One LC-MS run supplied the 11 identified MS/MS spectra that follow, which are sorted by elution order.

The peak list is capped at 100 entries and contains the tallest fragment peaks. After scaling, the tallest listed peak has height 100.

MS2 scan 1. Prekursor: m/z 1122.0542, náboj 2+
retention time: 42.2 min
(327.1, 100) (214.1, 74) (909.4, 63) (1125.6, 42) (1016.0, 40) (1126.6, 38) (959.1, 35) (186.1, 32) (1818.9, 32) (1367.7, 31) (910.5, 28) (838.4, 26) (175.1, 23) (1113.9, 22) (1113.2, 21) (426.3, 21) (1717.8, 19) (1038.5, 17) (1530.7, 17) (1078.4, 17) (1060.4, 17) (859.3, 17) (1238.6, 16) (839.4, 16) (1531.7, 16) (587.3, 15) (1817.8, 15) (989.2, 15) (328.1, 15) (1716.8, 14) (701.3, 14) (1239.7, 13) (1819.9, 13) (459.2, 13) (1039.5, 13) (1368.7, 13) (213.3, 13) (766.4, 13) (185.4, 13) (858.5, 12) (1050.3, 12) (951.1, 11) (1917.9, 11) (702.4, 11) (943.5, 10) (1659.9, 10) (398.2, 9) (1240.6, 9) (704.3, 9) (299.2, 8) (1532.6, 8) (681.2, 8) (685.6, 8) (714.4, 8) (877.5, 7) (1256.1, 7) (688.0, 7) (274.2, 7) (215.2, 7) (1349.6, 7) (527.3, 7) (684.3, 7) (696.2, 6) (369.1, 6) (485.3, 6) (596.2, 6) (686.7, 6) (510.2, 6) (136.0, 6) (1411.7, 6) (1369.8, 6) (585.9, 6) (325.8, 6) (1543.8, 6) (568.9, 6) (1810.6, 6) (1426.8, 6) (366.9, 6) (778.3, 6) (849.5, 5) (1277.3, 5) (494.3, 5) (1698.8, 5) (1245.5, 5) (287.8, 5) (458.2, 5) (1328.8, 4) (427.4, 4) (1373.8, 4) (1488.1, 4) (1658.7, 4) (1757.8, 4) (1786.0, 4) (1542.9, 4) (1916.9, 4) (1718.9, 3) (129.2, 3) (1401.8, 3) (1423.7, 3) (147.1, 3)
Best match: NVLVTGEYELSEAHNQGQVR - 0.99
Formula: C95H151N29O34
Calculated mass: 2242.0978 Da
Precursor mass error: -1.8 ppm
Residues whose order the peaks leave open: N1-V2, G17-Q18
Assigned peaks: 175.1 [y1], 274.2 [y2], 459.2 [y4], 587.3 [y5], 701.3 [y6], 838.4 [y7], 909.4 [y8], 1038.5 [y9], 1125.6 [y10], 1238.6 [y11], 1367.7 [y12], 1530.7 [y13], 1659.9 [y14], 1716.8 [y15], 1817.8 [y16], 1916.9 [y17], 959.1 [y17 2+], 1016.0 [y18 2+], 214.1 [b2], 327.1 [b3], 426.3 [b4], 527.3 [b5], 1349.6 [y12-H2O], 1698.8 [y15-H2O], 510.2 [b5-NH3], 696.2 [b7-NH3], 859.3 [b8-NH3], 186.1 [a2], 299.2 [a3], 398.2 [a4], 1113.2 [p-H2O 2+], 136.0 [Y immonium], 427.4 [b4 13C], 839.4 [y7 13C], 910.5 [y8 13C], 1039.5 [y9 13C], 1126.6 [y10 13C], 1239.7 [y11 13C], 1368.7 [y12 13C], 1531.7 [y13 13C]

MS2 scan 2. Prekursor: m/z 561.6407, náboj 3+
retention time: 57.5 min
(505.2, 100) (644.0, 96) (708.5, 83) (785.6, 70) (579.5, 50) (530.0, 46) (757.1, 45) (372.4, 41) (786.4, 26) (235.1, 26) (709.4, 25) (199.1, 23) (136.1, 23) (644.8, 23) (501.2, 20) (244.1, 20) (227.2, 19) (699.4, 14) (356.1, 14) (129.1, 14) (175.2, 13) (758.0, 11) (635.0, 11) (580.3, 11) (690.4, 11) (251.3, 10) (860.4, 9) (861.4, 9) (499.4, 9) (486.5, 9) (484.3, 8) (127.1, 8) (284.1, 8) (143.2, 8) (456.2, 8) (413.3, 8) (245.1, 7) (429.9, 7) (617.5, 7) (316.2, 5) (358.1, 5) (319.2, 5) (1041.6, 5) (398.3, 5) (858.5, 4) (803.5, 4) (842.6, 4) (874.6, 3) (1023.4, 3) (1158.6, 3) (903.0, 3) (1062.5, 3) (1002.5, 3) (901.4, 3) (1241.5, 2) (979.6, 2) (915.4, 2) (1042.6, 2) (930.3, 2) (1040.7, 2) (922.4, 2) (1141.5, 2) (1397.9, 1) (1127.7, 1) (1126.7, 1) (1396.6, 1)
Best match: LGPEEVSLDIEAVRR - 0.99
Formula: C72H123N21O25
Calculated mass: 1681.8999 Da
Precursor mass error: +0.2 ppm
Residues whose order the peaks leave open: I10-E11, A12-R14
Assigned peaks: 175.2 [y1], 501.2 [y4], 251.3 [y4 2+], 372.4 [y6 2+], 858.5 [y7], 486.5 [y8 2+], 530.0 [y9 2+], 579.5 [y10 2+], 644.0 [y11 2+], 708.5 [y12 2+], 757.1 [y13 2+], 505.2 [y13 3+], 785.6 [y14 2+], 199.1 [b4 2+], 484.3 [y4-NH3], 1041.6 [y9-NH3], 635.0 [y11-H2O 2+], 699.4 [y12-H2O 2+], 922.4 [b9-H2O], 143.2 [a2], 1042.6 [y9-NH3 13C]

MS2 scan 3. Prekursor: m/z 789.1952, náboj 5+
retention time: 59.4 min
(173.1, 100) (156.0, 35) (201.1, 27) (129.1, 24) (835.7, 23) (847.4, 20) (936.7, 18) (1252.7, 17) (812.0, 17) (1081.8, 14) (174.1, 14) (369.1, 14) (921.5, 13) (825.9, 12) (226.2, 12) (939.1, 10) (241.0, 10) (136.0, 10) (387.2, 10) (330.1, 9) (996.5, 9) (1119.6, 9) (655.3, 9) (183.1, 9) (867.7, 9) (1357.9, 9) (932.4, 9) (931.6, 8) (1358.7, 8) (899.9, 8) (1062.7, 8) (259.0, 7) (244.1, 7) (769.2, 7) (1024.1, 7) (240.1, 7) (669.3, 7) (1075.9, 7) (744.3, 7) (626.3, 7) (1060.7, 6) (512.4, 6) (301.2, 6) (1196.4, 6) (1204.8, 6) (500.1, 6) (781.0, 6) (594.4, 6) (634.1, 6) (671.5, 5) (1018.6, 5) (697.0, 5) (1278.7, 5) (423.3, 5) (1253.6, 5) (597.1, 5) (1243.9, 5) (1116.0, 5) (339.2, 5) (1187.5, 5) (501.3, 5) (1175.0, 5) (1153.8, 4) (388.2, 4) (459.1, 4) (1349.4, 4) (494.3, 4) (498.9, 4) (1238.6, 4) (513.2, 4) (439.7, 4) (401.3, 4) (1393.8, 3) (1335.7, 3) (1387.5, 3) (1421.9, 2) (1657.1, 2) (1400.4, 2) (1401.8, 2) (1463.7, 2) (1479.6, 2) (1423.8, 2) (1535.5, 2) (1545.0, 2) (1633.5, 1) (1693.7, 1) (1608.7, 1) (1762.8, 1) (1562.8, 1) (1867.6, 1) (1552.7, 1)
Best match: SIEEQLGTEIKPIPSSIDKNLYVAEYHSESGENKH - 0.99
Formula: C172H269N45O61
Calculated mass: 3940.9331 Da
Precursor mass error: +1.7 ppm
Organism: Xenopus laevis
Residues whose order the peaks leave open: S1-I2, L6-G7, T8-K11, P12-I13, P14-S15, S16-I17, D18-K19, L21-V23, A24-E25, Y26-E29, S30-K34
Assigned peaks: 156.0 [y1], 671.5 [y6], 1187.5 [y10], 594.4 [y10 2+], 1387.5 [y12], 1762.8 [y15], 939.1 [y16 2+], 1060.7 [y18 2+], 1252.7 [y22 2+], 835.7 [y22 3+], 1357.9 [y24 2+], 1062.7 [y28 3+], 1119.6 [y30 3+], 201.1 [b2], 330.1 [b3], 459.1 [b4], 812.0 [b15 2+], 183.1 [b2-H2O], 173.1 [a2], 1081.8 [b20-H2O 2+ or y29 3+], 136.0 [Y immonium]

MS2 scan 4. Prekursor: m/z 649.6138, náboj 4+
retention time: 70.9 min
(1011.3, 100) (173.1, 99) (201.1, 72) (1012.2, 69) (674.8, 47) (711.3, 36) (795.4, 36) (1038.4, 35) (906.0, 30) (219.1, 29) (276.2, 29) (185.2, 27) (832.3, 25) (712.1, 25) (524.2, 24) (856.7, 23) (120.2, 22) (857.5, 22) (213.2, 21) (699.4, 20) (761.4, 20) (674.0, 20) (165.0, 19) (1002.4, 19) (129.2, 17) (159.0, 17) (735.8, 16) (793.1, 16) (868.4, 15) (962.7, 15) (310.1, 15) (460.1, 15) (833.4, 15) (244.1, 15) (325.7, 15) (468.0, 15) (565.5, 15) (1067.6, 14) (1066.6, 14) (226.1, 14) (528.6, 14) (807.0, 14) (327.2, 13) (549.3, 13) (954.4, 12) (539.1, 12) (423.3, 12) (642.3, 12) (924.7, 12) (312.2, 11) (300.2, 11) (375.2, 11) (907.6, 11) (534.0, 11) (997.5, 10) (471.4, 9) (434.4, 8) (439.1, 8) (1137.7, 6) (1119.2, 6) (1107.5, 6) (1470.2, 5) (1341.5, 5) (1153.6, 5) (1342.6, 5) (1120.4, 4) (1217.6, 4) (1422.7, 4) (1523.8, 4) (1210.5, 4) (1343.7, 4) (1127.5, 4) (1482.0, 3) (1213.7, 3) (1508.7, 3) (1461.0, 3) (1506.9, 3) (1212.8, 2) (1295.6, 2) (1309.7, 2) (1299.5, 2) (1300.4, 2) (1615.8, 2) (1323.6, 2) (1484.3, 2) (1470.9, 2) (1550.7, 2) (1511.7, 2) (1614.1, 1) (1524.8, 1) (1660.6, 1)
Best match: SLVFQPLVELKEQTDFAHRLPK - 0.99
Formula: C120H191N31O33
Calculated mass: 2594.4221 Da
Precursor mass error: +1.6 ppm
Residues whose order the peaks leave open: S1-L2, F4-Q5, Q13-T14, F16-A17, H18-L20, P21-K22
Assigned peaks: 244.1 [y2], 325.7 [y5 2+], 868.4 [y7], 1212.8 [y10], 1341.5 [y11], 735.8 [y12 2+], 528.6 [y13 3+], 856.7 [y14 2+], 906.0 [y15 2+], 962.7 [y16 2+], 642.3 [y16 3+], 1011.3 [y17 2+], 674.8 [y17 3+], 201.1 [b2], 300.2 [b3], 807.0 [b14 2+], 129.2 [y1-H2O], 1067.6 [y9-NH3], 711.3 [y18-H2O 3+], 173.1 [a2], 120.2 [F immonium], 1342.6 [y11 13C]

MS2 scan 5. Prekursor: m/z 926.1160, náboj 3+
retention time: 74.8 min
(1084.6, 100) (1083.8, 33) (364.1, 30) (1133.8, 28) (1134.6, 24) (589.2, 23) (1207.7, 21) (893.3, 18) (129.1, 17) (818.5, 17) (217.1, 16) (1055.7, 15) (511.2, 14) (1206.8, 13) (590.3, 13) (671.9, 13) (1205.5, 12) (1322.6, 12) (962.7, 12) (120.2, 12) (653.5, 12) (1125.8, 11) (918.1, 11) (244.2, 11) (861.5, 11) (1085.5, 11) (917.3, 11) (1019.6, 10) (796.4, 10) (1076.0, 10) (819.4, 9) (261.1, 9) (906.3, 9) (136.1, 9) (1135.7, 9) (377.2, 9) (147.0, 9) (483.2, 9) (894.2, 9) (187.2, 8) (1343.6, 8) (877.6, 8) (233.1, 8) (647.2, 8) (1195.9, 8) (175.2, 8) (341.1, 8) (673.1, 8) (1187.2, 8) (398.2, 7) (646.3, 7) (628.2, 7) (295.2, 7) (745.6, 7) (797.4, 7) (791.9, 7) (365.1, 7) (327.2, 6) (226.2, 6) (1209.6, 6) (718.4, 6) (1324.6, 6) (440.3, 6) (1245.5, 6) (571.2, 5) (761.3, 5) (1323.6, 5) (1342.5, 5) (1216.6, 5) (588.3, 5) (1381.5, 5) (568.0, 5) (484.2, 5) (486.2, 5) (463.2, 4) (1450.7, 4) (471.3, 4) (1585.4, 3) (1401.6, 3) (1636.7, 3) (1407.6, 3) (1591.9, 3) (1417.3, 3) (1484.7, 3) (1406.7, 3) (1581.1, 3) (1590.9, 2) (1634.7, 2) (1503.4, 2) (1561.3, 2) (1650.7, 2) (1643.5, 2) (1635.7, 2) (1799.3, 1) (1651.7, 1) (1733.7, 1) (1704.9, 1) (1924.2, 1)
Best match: TDFFVGGESDAAEKLITQAFNHHNK - 0.98
Formula: C123H182N34O40
Calculated mass: 2775.3253 Da
Precursor mass error: +0.3 ppm
Residues whose order the peaks leave open: T1-D2, G6-E8, S9-D10, A11-E13, I16-A19, F20-H22
Assigned peaks: 147.0 [y1], 261.1 [y2], 398.2 [y3], 796.4 [y6], 1209.6 [y10], 1322.6 [y11], 1450.7 [y12], 861.5 [y15 2+], 962.7 [y17 2+], 1083.8 [y20 2+], 1133.8 [y21 2+], 217.1 [b2], 364.1 [b3], 511.2 [b4], 877.6 [b24 3+], 129.1 [y1-H2O], 244.2 [y2-NH3], 483.2 [a4], 1055.7 [y19 2+ or b20-H2O 2+], 120.2 [F immonium], 365.1 [b3 13C], 797.4 [y6 13C], 1323.6 [y11 13C]

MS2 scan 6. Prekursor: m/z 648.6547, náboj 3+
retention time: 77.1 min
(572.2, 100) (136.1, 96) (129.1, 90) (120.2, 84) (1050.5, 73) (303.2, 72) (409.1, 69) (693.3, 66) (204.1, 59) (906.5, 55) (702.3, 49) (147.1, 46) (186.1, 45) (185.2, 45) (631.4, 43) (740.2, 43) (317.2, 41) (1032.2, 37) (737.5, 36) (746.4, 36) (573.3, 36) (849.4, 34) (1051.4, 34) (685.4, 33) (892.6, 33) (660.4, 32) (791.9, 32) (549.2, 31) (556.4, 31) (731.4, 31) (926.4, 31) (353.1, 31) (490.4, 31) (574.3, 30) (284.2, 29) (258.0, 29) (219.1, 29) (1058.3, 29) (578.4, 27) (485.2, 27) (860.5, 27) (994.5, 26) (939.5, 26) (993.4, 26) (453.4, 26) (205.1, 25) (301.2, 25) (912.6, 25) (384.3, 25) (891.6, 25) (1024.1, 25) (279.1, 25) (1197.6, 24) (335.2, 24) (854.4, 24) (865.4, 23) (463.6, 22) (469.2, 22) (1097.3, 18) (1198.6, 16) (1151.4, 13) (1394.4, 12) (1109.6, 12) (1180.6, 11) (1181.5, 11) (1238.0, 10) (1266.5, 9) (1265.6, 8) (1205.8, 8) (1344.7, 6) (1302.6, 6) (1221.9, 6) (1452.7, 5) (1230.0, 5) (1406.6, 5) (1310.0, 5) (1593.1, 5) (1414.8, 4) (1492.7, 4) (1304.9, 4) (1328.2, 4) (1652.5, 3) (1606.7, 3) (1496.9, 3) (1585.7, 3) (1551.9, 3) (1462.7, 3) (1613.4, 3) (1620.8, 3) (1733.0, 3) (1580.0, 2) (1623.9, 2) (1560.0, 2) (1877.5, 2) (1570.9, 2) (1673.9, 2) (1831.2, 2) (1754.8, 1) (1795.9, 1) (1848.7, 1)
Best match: YDGQIAVFGSGFQEQLGK - 0.99
Formula: C88H130N22O28
Calculated mass: 1942.9425 Da
Precursor mass error: -0.1 ppm
Residues whose order the peaks leave open: Y1-D2, G3-V7, E14-Q15
Assigned peaks: 147.1 [y1], 204.1 [y2], 317.2 [y3], 574.3 [y5], 702.3 [y6], 849.4 [y7], 906.5 [y8], 993.4 [y9], 1050.5 [y10], 1197.6 [y11], 279.1 [b2], 129.1 [y1-H2O], 186.1 [y2-H2O], 1462.7 [y14-H2O], 120.2 [F immonium], 136.1 [Y immonium], 1051.4 [y10 13C], 1198.6 [y11 13C]

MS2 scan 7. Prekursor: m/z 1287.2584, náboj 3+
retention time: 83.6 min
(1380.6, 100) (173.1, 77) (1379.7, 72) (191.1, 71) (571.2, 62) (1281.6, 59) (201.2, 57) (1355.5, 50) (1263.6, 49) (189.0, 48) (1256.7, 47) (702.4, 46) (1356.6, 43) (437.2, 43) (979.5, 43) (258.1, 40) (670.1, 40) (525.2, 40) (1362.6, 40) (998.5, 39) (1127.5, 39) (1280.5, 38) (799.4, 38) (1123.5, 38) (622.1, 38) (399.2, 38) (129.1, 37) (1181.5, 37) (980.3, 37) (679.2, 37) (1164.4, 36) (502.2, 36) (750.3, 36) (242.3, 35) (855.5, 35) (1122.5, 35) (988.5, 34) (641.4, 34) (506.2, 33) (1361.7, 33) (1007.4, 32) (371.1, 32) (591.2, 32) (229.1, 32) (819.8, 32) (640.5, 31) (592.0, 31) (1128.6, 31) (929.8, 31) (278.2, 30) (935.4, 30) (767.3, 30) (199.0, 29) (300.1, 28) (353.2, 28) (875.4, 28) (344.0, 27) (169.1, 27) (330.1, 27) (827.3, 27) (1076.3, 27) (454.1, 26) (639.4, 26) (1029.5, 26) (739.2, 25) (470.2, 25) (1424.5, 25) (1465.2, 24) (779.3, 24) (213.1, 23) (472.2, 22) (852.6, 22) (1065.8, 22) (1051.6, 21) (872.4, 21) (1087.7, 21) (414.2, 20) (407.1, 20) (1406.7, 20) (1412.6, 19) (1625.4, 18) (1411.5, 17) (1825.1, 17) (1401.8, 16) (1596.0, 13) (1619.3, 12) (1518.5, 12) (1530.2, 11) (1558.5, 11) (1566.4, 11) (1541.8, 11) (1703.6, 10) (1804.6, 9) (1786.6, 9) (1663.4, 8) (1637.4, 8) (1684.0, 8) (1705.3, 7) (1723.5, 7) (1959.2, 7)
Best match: QEPVANGAGNGDAVVPTNEEVEKAEEVSMETATVESTA - 0.90
Formula: C158H255N43O67S
Calculated mass: 3858.7589 Da
Precursor mass error: -1.4 ppm
Residues whose order the peaks leave open: Q1-E2, P3-V4, G7-A8, G9-A13, P16-S28, M29-E30, T31-T33, T37-A38
Assigned peaks: 191.1 [y2], 278.2 [y3], 407.1 [y4], 506.2 [y5], 779.3 [y8], 1703.6 [y34 2+], 258.1 [b2], 525.2 [b5], 639.4 [b6], 767.3 [b8], 1181.5 [b13], 1280.5 [b14], 1379.7 [b15], 1411.5 [b28 2+], 437.2 [b4-NH3], 750.3 [b8-NH3], 1263.6 [b14-NH3], 1361.7 [b15-H2O], 1362.6 [b15-NH3], 1281.6 [p-H2O 3+]

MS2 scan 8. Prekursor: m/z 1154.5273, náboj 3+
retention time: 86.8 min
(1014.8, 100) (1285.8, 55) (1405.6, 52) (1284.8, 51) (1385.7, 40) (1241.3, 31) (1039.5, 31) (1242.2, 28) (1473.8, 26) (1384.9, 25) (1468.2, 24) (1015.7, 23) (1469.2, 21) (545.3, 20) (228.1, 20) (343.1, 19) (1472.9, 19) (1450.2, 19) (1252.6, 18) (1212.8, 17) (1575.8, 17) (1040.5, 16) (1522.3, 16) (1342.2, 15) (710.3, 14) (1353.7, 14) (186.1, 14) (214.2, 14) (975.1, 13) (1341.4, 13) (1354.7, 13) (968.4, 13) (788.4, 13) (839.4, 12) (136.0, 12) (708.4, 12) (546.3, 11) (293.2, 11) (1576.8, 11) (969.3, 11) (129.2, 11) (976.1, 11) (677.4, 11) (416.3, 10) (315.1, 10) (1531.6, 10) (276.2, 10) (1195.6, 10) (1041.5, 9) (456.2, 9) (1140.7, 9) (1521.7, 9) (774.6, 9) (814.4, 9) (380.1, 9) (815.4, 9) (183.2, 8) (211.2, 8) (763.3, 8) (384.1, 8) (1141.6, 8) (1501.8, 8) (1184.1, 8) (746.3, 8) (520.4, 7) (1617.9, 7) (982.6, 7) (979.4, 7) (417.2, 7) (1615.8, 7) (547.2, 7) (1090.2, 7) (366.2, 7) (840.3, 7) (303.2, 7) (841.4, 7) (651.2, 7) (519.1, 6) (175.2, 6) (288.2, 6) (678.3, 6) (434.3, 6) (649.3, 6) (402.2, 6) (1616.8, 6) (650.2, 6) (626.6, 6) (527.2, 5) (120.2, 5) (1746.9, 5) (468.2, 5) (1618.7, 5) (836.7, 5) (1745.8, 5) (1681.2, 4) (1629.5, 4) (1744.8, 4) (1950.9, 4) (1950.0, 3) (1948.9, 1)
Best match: LNSSYESLSGGSTTEGFEDFTGGVAEMYELRK - 0.99
Formula: C149H225N37O56S
Calculated mass: 3460.5617 Da
Precursor mass error: -0.5 ppm
Organism: Xenopus laevis
Residues whose order the peaks leave open: L1-N2, Y5-E6, T14-E15, G16-F17, D19-F20, G23-V24, R31-K32
Assigned peaks: 303.2 [y2], 416.3 [y3], 545.3 [y4], 708.4 [y5], 839.4 [y6], 968.4 [y7], 1039.5 [y8], 520.4 [y8 2+], 1195.6 [y10], 1252.6 [y11], 1353.7 [y12], 1615.8 [y14], 1744.8 [y15], 1948.9 [y17], 975.1 [y17 2+], 1090.2 [y19 2+], 1140.7 [y20 2+], 1184.1 [y21 2+], 1212.8 [y22 2+], 1241.3 [y23 2+], 1284.8 [y24 2+], 1341.4 [y25 2+], 1384.9 [y26 2+], 1617.9 [y30 2+], 228.1 [b2], 315.1 [b3], 402.2 [b4], 129.2 [y1-H2O], 1521.7 [y28-H2O 2+], 1014.8 [y28-H2O 3+], 211.2 [b2-NH3], 384.1 [b4-H2O], 763.3 [b7-H2O], 1450.2 [b28-H2O 2+], 136.0 [Y immonium], 840.3 [y6 13C], 1040.5 [y8 13C], 1354.7 [y12 13C], 1616.8 [y14 13C], 1745.8 [y15 13C]

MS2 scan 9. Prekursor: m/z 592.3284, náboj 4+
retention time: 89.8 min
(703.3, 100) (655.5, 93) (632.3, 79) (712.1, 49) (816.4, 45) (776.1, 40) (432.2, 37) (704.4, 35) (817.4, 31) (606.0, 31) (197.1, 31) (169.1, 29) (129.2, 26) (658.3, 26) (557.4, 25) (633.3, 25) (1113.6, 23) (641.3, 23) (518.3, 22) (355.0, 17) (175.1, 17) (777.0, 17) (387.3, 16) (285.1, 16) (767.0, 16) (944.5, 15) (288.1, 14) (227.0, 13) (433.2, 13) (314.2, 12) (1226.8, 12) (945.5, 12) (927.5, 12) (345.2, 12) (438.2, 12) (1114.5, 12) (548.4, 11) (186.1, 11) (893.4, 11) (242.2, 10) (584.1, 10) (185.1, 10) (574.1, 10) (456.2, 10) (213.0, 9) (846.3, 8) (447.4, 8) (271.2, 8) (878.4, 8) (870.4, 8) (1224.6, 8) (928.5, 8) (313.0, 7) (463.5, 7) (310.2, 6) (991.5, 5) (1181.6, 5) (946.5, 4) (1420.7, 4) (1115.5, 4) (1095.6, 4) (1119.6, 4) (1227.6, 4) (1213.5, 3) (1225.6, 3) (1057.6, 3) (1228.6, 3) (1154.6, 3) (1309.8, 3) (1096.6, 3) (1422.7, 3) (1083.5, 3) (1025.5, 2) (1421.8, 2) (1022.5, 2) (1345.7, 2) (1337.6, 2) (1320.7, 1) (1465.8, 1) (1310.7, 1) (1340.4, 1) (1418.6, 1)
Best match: KGVFPEPDKDPVIQIANMVLR - 0.99
Formula: C107H176N28O30S
Calculated mass: 2365.2828 Da
Precursor mass error: +0.7 ppm
Residues whose order the peaks leave open: P5-E6, P7-D8, K9-D10
Assigned peaks: 175.1 [y1], 288.1 [y2], 387.3 [y3], 518.3 [y4], 632.3 [y5], 703.3 [y6], 816.4 [y7], 944.5 [y8], 1057.6 [y9], 1119.6 [y20 2+], 186.1 [b2], 285.1 [b3], 432.2 [b4], 658.3 [b6], 870.4 [b8], 1113.6 [b10], 557.4 [b10 2+], 606.0 [b11 2+], 1309.8 [b12], 655.5 [b12 2+], 1422.7 [b13], 712.1 [b13 2+], 776.1 [b14 2+], 271.2 [y2-NH3], 927.5 [y8-NH3], 169.1 [b2-NH3], 641.3 [b6-NH3], 1095.6 [b10-H2O], 548.4 [b10-H2O 2+], 767.0 [b14-H2O 2+], 433.2 [b4 13C], 633.3 [y5 13C], 704.4 [y6 13C], 817.4 [y7 13C], 928.5 [y8-NH3 13C], 1114.5 [b10 13C], 1310.7 [b12 13C]

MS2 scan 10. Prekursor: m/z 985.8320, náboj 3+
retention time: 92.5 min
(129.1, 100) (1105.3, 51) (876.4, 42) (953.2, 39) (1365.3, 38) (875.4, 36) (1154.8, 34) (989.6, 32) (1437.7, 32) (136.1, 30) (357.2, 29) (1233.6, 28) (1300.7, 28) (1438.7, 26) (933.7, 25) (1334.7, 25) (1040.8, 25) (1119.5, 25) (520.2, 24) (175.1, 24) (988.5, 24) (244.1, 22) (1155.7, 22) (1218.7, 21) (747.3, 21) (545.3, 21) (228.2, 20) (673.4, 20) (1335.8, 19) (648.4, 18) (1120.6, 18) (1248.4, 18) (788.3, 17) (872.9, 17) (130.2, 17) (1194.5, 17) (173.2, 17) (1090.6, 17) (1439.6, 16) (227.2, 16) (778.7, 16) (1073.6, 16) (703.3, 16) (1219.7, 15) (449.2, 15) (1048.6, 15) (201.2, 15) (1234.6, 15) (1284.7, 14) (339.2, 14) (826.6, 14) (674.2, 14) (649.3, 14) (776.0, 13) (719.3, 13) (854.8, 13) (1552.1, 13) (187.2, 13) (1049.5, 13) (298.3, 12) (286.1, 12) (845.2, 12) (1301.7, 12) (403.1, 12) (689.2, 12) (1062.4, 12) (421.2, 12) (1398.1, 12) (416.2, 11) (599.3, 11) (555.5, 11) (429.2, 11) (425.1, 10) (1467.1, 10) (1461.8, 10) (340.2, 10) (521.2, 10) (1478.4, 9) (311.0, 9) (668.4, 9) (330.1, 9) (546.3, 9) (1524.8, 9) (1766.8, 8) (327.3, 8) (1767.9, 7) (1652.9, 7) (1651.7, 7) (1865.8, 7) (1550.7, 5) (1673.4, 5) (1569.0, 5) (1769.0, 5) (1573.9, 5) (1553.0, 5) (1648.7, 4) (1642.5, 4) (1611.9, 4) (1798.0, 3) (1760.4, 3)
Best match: VKEYQVETIVDTLCTNMLSDKEQLR - 0.99
Formula: C126H211N33O44S2
Calculated mass: 2954.4729 Da
Precursor mass error: +0.4 ppm
Residues whose order the peaks leave open: C14-T15, Q23-L24
Assigned peaks: 175.1 [y1], 416.2 [y3], 545.3 [y4], 673.4 [y5], 788.3 [y6], 875.4 [y7], 988.5 [y8], 1119.5 [y9], 1233.6 [y10], 1437.7 [y12], 719.3 [y12 2+], 1550.7 [y13], 776.0 [y13 2+], 1651.7 [y14], 826.6 [y14 2+], 1766.8 [y15], 1865.8 [y16], 933.7 [y16 2+], 989.6 [y17 2+], 1105.3 [y19 2+], 1154.8 [y20 2+], 1218.7 [y21 2+], 953.2 [y24 3+], 228.2 [b2], 357.2 [b3], 520.2 [b4], 648.4 [b5], 747.3 [b6], 876.4 [b7], 1090.6 [b9], 703.3 [b12 2+], 339.2 [b3-H2O], 1073.6 [b9-NH3], 1040.8 [y18 2+ or b18 2+], 1334.7 [y11 or b23 2+], 136.1 [Y immonium], 521.2 [b4 13C], 546.3 [y4 13C], 1120.6 [y9 13C], 1234.6 [y10 13C], 1438.7 [y12 13C], 1767.9 [y15 13C]

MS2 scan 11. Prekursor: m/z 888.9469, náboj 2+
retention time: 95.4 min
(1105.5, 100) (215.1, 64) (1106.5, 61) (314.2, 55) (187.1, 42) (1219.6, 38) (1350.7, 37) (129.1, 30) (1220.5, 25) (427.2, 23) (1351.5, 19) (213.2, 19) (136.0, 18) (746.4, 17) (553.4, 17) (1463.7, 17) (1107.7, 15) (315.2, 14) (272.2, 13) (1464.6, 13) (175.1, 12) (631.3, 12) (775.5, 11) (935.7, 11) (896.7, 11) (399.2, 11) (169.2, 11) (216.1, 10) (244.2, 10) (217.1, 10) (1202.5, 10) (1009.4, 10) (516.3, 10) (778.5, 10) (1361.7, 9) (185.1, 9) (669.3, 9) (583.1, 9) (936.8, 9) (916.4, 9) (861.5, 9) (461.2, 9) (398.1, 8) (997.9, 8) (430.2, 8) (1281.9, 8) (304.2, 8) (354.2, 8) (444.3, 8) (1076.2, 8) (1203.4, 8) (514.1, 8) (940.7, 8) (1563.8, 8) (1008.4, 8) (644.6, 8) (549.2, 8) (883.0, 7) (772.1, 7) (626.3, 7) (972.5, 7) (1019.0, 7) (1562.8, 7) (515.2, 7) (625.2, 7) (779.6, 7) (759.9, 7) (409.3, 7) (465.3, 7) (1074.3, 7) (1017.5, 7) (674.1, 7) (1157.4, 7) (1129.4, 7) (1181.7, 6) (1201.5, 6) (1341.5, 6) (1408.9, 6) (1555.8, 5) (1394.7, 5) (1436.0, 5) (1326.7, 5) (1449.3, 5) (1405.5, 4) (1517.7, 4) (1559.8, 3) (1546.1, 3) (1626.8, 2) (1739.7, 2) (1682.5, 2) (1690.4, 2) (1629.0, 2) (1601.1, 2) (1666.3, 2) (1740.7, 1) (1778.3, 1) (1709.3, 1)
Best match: TIVLMNPFDDDLVER - 0.99
Formula: C78H125N19O26S
Calculated mass: 1775.8764 Da
Precursor mass error: +1.6 ppm
Residues whose order the peaks leave open: T1-I2, L12-V13
Assigned peaks: 175.1 [y1], 304.2 [y2], 516.3 [y4], 631.3 [y5], 746.4 [y6], 861.5 [y7], 1008.4 [y8], 1105.5 [y9], 553.4 [y9 2+], 1219.6 [y10], 1350.7 [y11], 1463.7 [y12], 1562.8 [y13], 215.1 [b2], 314.2 [b3], 427.2 [b4], 916.4 [b8], 1201.5 [y10-H2O], 1202.5 [y10-NH3], 409.3 [b4-H2O], 1129.4 [b10-NH3], 187.1 [a2], 1106.5 [y9 13C], 1203.4 [y10-NH3 13C], 1220.5 [y10 13C], 1351.5 [y11 13C], 1464.6 [y12 13C], 1563.8 [y13 13C]

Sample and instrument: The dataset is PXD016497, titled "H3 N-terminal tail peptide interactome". The analysed material came from Xenopus laevis. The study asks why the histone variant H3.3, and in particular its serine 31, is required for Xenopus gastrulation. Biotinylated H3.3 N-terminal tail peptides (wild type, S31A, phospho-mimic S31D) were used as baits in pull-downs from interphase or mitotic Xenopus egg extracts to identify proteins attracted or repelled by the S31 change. Sample details: material: egg extract; extract: biotinylated H3.3 N-terminal tail peptide pull-down, streptavidin beads. Protease used: trypsin. These are HCD spectra acquired on Orbitrap Fusion. Fragments were measured at unit resolution, so match them within 0.5 m/z.